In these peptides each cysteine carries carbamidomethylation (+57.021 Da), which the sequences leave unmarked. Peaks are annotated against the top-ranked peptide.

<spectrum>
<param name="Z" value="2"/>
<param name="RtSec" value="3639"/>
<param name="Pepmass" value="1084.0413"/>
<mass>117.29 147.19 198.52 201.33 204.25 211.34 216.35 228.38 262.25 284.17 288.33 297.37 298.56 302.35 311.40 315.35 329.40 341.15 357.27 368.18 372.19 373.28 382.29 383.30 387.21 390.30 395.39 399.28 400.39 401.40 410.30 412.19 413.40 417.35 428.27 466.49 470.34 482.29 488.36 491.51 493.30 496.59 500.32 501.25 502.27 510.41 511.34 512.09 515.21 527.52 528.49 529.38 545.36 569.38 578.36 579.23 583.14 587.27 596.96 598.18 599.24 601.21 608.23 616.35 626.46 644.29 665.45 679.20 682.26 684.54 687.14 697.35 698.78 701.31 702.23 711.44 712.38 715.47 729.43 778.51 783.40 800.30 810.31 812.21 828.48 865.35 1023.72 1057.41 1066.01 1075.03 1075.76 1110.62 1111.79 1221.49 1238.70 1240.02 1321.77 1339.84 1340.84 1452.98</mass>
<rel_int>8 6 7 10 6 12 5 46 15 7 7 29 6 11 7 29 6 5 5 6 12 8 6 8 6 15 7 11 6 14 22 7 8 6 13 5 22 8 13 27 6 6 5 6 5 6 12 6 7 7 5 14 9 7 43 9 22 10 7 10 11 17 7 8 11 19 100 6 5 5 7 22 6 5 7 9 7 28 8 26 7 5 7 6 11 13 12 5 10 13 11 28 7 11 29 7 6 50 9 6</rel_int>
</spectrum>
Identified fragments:
  147.19 y1
  262.25 y2
  390.30 y3
  491.51 y4
  578.36 y5
  665.45 y6
  778.51 y7
  1023.72 y10
  1110.62 y11
  1238.70 y12
  1339.84 y13
  228.38 b2
  315.35 b3
  428.27 b4
  529.38 b5
  644.29 b6
  715.47 b7
  828.48 b8
  1321.77 y13-18
  211.34 b2-17
  297.37 b3-18
  410.30 b4-18
  511.34 b5-18
  626.46 b6-18
  616.35 a6
  1075.03 prec-18^2
  579.23 y5 isotope
  1111.79 y11 isotope
  1340.84 y13 isotope
Possible sequences:
  VQSLTDALTQSSASLSSTQDK (secure)
Calculated monoisotopic mass: 2166.0652 Da; Cleavages seen: 17 of 20; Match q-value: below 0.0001; Observed mass: 2166.068 Da

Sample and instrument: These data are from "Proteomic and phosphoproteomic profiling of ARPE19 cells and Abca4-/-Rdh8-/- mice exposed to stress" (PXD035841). The study's record names Homo sapiens and Mus musculus. Conditions of this sample: genotype: Abca4-/-Rdh8-/- double knockout; material: retina. Proteins were proteolysed with trypsin. Fragmentation was carried out by HCD, with Orbitrap Fusion Lumos as the instrument. MS2 resolution: low (0.5 m/z tolerance).